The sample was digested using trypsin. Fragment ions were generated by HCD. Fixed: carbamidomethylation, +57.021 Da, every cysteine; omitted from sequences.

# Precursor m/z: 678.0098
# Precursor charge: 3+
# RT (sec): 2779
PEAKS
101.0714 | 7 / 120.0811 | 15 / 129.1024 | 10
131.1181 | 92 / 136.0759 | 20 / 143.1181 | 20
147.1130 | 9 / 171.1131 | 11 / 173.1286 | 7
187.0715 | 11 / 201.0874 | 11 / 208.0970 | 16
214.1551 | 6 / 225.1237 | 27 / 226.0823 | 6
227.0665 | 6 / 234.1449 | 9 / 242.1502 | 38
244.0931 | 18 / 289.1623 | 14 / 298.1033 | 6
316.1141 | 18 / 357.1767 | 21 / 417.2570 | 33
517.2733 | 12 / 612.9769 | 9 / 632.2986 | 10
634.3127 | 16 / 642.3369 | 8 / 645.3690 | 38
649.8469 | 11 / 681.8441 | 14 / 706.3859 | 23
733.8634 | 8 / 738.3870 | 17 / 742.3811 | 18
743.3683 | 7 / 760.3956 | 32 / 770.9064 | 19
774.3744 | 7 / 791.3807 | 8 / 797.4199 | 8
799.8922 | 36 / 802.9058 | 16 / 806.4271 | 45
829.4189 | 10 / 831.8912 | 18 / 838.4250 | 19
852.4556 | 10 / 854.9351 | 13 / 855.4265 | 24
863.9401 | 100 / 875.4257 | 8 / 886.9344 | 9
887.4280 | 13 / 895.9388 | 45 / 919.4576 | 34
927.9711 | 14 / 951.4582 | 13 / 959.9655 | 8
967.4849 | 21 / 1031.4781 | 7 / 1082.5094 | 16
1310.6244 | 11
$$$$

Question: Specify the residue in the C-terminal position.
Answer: K, that is, lysine.

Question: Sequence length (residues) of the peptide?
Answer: Residue count: 17.

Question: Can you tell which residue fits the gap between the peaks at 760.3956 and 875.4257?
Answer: The step is 115.0301; aspartate (D) has residue mass 115.0269 and matches it.

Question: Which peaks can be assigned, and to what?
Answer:
101.0714 imm. Q
129.1024 y1-H2O+
147.1130 y1+
214.1551 a2+
225.1237 b2-NH3+
242.1502 b2+
298.1033 internal DAE-H2O
316.1141 internal DAE
357.1767 b3+
417.2570 y3+
645.3690 y5+
649.8469 y11-CH4SO++
681.8441 y11++
706.3859 y12-CH4SO++
738.3870 y12++
742.3811 y6-H2O+
743.3683 y6-NH3+
760.3956 y6+
770.9064 y13-CH4SO++
802.9058 y13++
806.4271 y14-CH4SO++
829.4189 y14-H2O++
838.4250 y14++
863.9401 y15-CH4SO++
875.4257 y7+
886.9344 y15-H2O++
887.4280 y15-NH3++
895.9388 y15++
927.9711 y16-CH4SO++
951.4582 y16-NH3++
959.9655 y16++

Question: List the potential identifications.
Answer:
1) LQDAEIARLM[Oxidation]DDLDRNK (confidence 0.99)

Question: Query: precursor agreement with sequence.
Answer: Expected m/z 678.0091; deviation +1.0 ppm.

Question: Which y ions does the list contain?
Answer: y1, y3, y5, y6, y7, y11, y12, y13, y14, y15 and y16.

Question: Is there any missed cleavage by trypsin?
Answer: Yes, 2; the enzyme did not cut after R8 and R15.

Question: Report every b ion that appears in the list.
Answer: b2 and b3.